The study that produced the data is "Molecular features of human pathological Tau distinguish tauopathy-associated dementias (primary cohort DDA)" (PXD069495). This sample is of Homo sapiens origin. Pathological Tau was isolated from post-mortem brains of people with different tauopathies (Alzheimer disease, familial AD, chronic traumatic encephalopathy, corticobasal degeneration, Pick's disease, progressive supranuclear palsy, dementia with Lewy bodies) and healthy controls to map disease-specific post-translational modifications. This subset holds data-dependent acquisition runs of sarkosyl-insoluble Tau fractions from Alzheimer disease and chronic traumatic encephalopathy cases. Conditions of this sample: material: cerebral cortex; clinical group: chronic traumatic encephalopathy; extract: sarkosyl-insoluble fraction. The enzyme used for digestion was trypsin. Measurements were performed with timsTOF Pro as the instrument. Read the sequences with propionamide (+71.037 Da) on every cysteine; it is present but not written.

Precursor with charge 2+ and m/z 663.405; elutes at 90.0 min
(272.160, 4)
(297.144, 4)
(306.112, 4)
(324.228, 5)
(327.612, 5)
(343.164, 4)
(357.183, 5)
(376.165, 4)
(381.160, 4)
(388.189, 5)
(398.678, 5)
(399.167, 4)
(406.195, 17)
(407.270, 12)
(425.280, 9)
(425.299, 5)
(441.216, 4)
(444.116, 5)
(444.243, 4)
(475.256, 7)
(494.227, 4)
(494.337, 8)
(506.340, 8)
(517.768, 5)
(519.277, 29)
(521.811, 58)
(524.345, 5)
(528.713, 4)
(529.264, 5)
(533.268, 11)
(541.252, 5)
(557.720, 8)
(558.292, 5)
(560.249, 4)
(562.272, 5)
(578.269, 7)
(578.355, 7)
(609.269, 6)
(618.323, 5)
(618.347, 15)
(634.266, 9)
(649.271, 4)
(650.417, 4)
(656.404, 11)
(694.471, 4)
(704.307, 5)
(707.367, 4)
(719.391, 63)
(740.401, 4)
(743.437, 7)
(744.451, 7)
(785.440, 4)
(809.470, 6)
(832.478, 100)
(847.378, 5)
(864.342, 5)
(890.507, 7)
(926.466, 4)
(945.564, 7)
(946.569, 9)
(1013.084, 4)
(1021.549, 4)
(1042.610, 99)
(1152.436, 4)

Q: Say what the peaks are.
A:
406.195 → y4
519.277 → y5
618.347 → y6
719.391 → y7
832.478 → y8
945.564 → y9
1042.610 → y10
521.811 → y10++
578.355 → y11++
494.337 → b5
324.228 → internal-IPI
524.345 → internal-PIITV

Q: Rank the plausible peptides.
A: {"LGIPIITVLGDSK": "confident, 99%"}